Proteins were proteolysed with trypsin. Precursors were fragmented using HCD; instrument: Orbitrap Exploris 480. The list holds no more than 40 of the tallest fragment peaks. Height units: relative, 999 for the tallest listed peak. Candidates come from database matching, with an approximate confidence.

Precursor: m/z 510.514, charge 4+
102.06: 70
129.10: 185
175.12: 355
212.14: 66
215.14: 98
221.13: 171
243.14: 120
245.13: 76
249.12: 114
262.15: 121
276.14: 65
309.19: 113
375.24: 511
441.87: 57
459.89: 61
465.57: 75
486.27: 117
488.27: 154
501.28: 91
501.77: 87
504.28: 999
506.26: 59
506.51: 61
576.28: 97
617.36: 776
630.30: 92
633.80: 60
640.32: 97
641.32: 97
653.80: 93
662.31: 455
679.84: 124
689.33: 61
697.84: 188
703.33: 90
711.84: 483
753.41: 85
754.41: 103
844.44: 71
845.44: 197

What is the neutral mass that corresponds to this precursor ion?
2038.027 Da, obtained as 4 × (m/z − 1.00728).

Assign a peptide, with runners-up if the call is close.
M(ox)KNFKKDENDGVIEISR
Estimated confidence: almost certain
Also possible: none in contention

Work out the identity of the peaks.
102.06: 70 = E immonium
129.10: 185 = unknown
175.12: 355 = y1
212.14: 66 = b2-CH4SO
215.14: 98 = internal IE-CO
221.13: 171 = unknown
243.14: 120 = internal IE
245.13: 76 = y2-NH3
249.12: 114 = unknown
262.15: 121 = y2
276.14: 65 = b2
309.19: 113 = y5^2
375.24: 511 = y3
441.87: 57 = b11^3
459.89: 61 = unknown
465.57: 75 = unknown
486.27: 117 = y4-H2O
488.27: 154 = unknown
501.28: 91 = unknown
501.77: 87 = y9^2
504.28: 999 = y4
506.26: 59 = precursor-NH3^4
506.51: 61 = unknown
576.28: 97 = b9^2
617.36: 776 = y5
630.30: 92 = unknown
633.80: 60 = b10^2
640.32: 97 = unknown
641.32: 97 = unknown
653.80: 93 = b11-NH3^2
662.31: 455 = b11^2
679.84: 124 = unknown
689.33: 61 = unknown
697.84: 188 = unknown
703.33: 90 = b12-NH3^2
711.84: 483 = b12^2
753.41: 85 = unknown
754.41: 103 = unknown
844.44: 71 = unknown
845.44: 197 = unknown